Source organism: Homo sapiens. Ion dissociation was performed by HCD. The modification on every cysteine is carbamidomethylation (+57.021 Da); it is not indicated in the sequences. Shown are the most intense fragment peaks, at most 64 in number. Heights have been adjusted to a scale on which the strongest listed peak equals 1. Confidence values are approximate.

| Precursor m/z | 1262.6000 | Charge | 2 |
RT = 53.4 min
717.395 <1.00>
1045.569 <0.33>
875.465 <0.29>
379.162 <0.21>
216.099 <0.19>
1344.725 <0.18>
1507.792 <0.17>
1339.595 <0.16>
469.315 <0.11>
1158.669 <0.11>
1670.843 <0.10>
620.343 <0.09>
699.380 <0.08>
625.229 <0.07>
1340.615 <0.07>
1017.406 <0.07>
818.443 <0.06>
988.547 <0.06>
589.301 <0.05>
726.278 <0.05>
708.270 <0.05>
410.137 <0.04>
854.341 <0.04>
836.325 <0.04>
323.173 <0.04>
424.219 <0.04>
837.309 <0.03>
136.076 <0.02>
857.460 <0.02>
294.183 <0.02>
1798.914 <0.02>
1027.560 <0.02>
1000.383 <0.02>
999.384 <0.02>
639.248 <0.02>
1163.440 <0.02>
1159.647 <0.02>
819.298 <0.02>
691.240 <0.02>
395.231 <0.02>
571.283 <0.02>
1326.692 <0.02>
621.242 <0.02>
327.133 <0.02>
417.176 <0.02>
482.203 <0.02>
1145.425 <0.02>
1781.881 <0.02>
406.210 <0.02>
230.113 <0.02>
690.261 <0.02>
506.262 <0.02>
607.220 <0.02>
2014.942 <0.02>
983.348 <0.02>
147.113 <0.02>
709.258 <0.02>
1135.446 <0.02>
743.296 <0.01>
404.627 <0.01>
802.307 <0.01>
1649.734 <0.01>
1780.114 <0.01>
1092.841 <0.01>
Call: TNYMDTQYYGEIGIGTPPQTFK
Confidence: 0.99
Molecular formula: C114H166N26O37S
Monoisotopic mass: 2523.1628 Da
Precursor mass error: +9.0 ppm
Protein: Renin (REN, P00797)
Position in protein: 79-100
Peaks accounted for:
imm Y: 136.076
y1: 147.113
b2: 216.099
internal TQ: 230.113
y2: 294.183
internal PPQ: 323.173
internal YY: 327.133
b3: 379.162
y3: 395.231
internal YMD: 410.137
internal TPPQ: 424.219
y4-NH3: 506.262
b5-H2O: 607.220
y5: 620.343
b5: 625.229
y6-H2O: 699.380
b6-H2O: 708.270
b6-NH3: 709.258
y6: 717.395
b6: 726.278
y7: 818.443
b7-H2O: 836.325
b7-NH3: 837.309
b7: 854.341
y8-H2O: 857.460
y8: 875.465
y9: 988.547
b8-H2O: 999.384
b8-NH3: 1000.383
b8: 1017.406
y10-H2O: 1027.560
y10: 1045.569
y11: 1158.669
b9-NH3: 1163.440
y13-H2O: 1326.692
y13: 1344.725
y14: 1507.792
b14: 1649.734
y15: 1670.843
y16-NH3: 1781.881
y16: 1798.914